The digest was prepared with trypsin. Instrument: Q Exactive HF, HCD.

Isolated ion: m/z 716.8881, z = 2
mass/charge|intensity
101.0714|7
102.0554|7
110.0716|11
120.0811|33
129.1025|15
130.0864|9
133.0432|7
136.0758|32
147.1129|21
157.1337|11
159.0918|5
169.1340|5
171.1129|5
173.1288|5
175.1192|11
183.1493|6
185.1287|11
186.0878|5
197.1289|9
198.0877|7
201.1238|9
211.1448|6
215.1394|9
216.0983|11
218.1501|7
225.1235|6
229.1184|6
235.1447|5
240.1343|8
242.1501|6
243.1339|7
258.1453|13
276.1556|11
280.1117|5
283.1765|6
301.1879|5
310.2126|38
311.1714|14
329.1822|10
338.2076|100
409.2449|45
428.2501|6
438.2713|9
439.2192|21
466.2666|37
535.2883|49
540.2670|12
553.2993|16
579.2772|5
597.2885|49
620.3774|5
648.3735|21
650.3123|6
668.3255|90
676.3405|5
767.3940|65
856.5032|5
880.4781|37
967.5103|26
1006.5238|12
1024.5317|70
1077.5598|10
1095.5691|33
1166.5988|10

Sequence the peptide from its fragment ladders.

The precursor ion (m/z 716.8881, charge 2+) has a neutral mass of 1431.762 Da.

The y series is read from the C-terminus and starts from water plus a proton (19.018):
y1 147.1129: +128.0951 = K
y2 276.1556: +129.0427 = E
y3 439.2192: +163.0636 = Y
y4 540.2670: +101.0478 = T
y5 597.2885: +57.0215 = G
y6 668.3255: +71.0370 = A
y7 767.3940: +99.0685 = V
y8 880.4781: +113.0841 = L/I
y9 967.5103: +87.0322 = S
y10 1024.5317: +57.0214 = G
y11 1095.5691: +71.0374 = A
MH+ - last y ion: 337.20 = an unread stretch

b-ion series, N-terminus onward, starting at 1.007 (a proton):
b? 225.1235: +224.1162 = an unread stretch
b? 338.2076: +113.0841 = L/I
b? 409.2449: +71.0373 = A
b? 466.2666: +57.0217 = G
b? 553.2993: +87.0327 = S

Partial sequence: [224.1162 Da]LAGSLVAGTYEK. Leu and Ile weigh the same, so both are written L.

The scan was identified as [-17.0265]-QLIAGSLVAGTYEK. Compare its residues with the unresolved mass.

[-17.0265]-QL accounts for the 224.1162 gap (calc. 224.116).
The peptide's calculated mass is 1431.761 Da.

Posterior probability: 0.99
What each peak is: 101.0714 is immonium Q; 102.0554 is immonium E; 129.1025 is y1-H2O; 130.0864 is y1-NH3; 136.0758 is immonium Y; 147.1129 is y1; 157.1337 is int IA-CO; 171.1129 is int VA; 173.1288 is int SL-CO; 185.1287 is int IA; 197.1289 is a2; 198.0877 is int AGS-H2O; 201.1238 is int SL; 216.0983 is int AGS; 225.1235 is b2; 242.1501 is int IAG; 258.1453 is y2-H2O; 276.1556 is y2; 310.2126 is a3; 329.1822 is int IAGS; 338.2076 is b3; 409.2449 is b4; 438.2713 is a5; 439.2192 is y3; 466.2666 is b5; 535.2883 is b6-H2O; 540.2670 is y4; 553.2993 is b6; 579.2772 is y5-H2O; 597.2885 is y5; 648.3735 is b7-H2O; 650.3123 is y6-H2O; 668.3255 is y6; 767.3940 is y7; 880.4781 is y8; 967.5103 is y9; 1006.5238 is y10-H2O; 1024.5317 is y10; 1077.5598 is y11-H2O; 1095.5691 is y11